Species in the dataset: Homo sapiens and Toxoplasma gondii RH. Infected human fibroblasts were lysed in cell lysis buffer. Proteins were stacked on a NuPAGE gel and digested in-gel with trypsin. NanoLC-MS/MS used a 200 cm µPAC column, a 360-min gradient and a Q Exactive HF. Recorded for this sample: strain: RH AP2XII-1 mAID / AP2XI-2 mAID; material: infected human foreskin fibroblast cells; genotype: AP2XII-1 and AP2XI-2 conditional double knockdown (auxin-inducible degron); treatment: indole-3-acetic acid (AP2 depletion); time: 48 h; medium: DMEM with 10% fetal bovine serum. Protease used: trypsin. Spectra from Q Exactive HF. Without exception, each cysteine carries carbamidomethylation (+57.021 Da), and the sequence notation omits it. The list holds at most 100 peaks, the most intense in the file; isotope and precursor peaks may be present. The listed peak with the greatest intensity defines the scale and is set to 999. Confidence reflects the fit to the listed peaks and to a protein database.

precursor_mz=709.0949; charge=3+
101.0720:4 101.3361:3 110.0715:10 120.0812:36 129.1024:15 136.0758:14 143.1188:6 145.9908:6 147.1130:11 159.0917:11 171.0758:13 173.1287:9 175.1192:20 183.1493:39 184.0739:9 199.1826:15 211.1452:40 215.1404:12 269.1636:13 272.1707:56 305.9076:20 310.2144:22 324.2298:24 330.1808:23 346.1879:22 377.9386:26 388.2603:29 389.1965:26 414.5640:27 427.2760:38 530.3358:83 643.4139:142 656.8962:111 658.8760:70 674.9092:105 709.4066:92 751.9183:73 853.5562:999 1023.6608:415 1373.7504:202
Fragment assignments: y1 = 147.11 | y4 = 388.26 | y6 = 530.34 | y7 = 643.41 | y9 = 853.56 | y9^2 = 427.28 | y11 = 1023.66 | y1-18 = 129.10 | b2-18 = 171.08 | int. PL-28 = 183.15 | int. PL = 211.15 | int. LVP = 310.21 | int. LPL = 324.23 | imm(F) = 120.08
Assignment: TSFSTGLVPLVGLPLLAAAGLK
Posterior probability: 90%
Error: +3.3 ppm
Bond coverage: 6 of 21
Source protein: Transmembrane protein (TGRH88_076120, A0A7J6K5N7)
Location: 128-149
Precursor neutral mass: 2124.263 Da
Residues whose order the peaks leave open: T1-V11, G12-L13, P14-L15, A19-L21